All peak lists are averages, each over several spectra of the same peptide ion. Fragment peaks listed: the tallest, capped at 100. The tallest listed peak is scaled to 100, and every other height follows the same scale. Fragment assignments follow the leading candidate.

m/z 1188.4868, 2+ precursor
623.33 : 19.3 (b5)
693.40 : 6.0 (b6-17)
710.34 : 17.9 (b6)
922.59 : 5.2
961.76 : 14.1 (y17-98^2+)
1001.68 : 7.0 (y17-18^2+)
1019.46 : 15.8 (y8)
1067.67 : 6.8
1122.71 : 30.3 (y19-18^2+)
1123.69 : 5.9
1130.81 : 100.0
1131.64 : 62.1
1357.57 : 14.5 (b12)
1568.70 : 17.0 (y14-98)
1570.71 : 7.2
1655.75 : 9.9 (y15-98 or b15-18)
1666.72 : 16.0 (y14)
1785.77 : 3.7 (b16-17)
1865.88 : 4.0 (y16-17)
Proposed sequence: NELHESPGNTYDSNDEFLS(+79.97)K
Probability correct: 0.45
Other contenders: NELHESPGNTYDS(+79.97)NDEFLSK - 0.10
The peaks do not settle the modification site.

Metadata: Source organism: Plasmodium falciparum. These are CID spectra. Low-resolution MS/MS; allow 0.5 m/z on fragment masses.